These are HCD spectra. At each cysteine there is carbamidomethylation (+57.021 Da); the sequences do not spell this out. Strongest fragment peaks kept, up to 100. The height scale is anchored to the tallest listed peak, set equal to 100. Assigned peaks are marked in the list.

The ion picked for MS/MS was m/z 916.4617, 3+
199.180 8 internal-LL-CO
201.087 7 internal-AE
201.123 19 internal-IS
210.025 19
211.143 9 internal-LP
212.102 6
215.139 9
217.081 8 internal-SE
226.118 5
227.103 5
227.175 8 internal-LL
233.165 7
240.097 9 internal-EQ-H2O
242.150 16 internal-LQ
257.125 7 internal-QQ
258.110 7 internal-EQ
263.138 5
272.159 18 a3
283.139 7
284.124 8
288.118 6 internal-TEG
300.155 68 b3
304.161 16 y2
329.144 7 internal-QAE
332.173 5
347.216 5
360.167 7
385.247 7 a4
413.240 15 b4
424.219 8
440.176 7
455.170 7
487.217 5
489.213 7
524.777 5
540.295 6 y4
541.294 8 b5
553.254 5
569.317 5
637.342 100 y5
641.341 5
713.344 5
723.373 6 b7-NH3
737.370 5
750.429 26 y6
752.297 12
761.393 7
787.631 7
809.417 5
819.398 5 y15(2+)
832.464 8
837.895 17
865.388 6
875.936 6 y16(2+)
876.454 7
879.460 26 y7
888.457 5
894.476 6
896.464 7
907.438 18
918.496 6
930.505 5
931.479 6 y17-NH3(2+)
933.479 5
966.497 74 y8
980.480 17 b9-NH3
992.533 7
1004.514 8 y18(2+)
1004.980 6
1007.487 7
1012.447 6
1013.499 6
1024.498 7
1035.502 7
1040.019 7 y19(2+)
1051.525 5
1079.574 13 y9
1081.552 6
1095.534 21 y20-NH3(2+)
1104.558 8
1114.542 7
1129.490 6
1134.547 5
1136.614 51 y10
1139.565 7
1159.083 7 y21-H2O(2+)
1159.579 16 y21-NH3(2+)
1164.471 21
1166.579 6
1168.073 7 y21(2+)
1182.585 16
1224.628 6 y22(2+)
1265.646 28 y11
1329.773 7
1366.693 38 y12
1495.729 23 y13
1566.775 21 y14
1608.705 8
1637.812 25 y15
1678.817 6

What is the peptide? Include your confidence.
GELLQQAEQLAAETEGISELPHVER - 0.99

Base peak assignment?
Identity of m/z 637.342: y5 - the last 5 residues (PHVER), charge 1+.

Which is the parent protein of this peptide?
Nuclear pore complex protein Nup93 (NUP93, Q8N1F7), residues 7 to 31.

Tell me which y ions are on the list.
y2, y4, y5, y6, y7, y8, y9, y10, y11, y12, y13, y14, y15, y16, y18, y19, y21 and y22.